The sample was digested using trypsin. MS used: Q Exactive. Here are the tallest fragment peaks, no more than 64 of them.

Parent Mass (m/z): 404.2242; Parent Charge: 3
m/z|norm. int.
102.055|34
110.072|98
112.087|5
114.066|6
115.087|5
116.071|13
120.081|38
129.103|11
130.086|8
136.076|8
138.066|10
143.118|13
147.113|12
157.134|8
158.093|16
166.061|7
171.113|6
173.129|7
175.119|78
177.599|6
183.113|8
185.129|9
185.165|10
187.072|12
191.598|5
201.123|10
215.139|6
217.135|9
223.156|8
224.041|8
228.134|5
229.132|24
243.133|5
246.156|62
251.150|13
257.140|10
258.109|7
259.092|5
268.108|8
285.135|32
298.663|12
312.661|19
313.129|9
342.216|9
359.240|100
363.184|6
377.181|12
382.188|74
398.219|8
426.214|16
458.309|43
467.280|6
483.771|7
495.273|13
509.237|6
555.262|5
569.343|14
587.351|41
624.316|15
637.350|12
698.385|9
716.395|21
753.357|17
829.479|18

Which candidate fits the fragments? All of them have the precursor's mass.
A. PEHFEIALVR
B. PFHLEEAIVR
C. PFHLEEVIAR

Answer: C

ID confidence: firm, 99%
Identified fragments: y1 = 175.12; y2 = 246.16; y3 = 359.24; y4 = 458.31; y5 = 587.35; y6 = 716.40; y7 = 829.48; y8^2 = 483.77; b3 = 382.19; b3^2 = 191.60; b4 = 495.27; b5 = 624.32; b5^2 = 312.66; b6 = 753.36; b6^2 = 377.18; y1-NH3 = 158.09; y2-NH3 = 229.13; y3-NH3 = 342.22; y5-H2O = 569.34; y6-H2O = 698.39; a2 = 217.14; a4 = 467.28; parent-H2O^3 = 398.22; IA-CO internal = 157.13; IA internal = 185.13; LE-CO internal = 215.14; HL-CO internal = 223.16; LE internal = 243.13; HL internal = 251.15; FH-CO internal = 257.14; EE internal = 259.09; FH internal = 285.14; HLEE internal = 509.24; immonium E = 102.06; immonium H = 110.07; immonium R-NH3 = 112.09; immonium F = 120.08